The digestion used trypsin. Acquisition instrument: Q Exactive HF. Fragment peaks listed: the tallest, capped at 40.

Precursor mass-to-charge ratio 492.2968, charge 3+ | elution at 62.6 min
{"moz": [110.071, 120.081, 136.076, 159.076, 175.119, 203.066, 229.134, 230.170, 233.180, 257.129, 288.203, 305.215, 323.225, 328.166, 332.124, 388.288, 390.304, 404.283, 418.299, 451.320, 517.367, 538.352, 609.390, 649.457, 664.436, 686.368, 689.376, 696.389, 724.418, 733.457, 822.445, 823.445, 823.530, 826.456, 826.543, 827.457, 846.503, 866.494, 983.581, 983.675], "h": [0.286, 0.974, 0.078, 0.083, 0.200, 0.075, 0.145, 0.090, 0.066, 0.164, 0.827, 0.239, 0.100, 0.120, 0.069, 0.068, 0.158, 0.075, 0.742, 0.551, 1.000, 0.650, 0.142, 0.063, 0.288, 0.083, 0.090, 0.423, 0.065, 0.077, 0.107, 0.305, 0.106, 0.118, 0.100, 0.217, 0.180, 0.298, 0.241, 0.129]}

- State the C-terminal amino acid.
  Lysine (K)

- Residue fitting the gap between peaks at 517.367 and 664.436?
  The gap amounts to 147.069; the matching residue is phenylalanine (F) at residue mass 147.068.

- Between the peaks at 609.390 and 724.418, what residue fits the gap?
  The two peaks differ by 115.028; this matches aspartate (D), residue mass 115.027.

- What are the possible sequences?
  (+304.21)-IVFSDASK(+304.21)
Reliability: confident, 99%

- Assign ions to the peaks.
  y1+ = 451.320 | y2+ = 538.352 | y3+ = 609.390 | y4+ = 724.418 | b1+ = 418.299 | b2+ = 517.367 | b3+ = 664.436 | b5+ = 866.494 | b4-H2O+ = 733.457 | a1+ = 390.304 | internal AS = 159.076 | internal SD = 203.066 | imm. F = 120.081 | intact tag = 305.215

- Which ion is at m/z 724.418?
  The peak at m/z 724.418 comes from y4+, that is, the last 4 residues (DASK), charge 1+.